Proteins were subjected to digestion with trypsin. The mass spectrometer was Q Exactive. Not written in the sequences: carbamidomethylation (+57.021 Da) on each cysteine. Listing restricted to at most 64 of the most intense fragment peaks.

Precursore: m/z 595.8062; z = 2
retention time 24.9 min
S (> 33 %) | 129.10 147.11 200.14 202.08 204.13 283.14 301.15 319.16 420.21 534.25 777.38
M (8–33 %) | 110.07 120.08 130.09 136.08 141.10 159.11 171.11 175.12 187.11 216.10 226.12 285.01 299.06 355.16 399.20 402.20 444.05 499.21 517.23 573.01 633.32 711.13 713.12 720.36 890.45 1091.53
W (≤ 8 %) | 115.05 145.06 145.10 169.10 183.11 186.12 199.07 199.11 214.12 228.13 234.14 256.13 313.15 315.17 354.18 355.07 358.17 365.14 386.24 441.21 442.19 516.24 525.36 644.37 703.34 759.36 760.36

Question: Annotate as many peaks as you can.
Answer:
- y1-H2O, 129.10
- y8, 777.38
- y2, 204.13
- y3, 319.16
- internal-NL-CO, 200.14
- y5, 534.25
- internal-SN, 202.08
- b3, 301.15
- y4, 420.21
- y1, 147.11
- b3-H2O, 283.14
- b2, 187.11
- a2, 159.11
- y5-NH3, 517.23
- y1-NH3, 130.09
- y7, 720.36
- y4-H2O, 402.20
- internal-NT, 216.10
- y6, 633.32
- y11, 1091.53
- y9, 890.45
- internal-LG, 171.11
- b2-H2O, 169.10
- y8-NH3, 760.36
- y8-H2O, 759.36
- y2-H2O, 186.12
- internal-VN, 214.12
- y5-H2O, 516.24
- y7-NH3, 703.34
- internal-NL, 228.13
- internal-SNL, 315.17
- internal-GSVN, 358.17
- internal-GS, 145.06

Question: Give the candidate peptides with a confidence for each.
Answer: VSNLGSVNTN[Deamidated]GK
Confidence: secure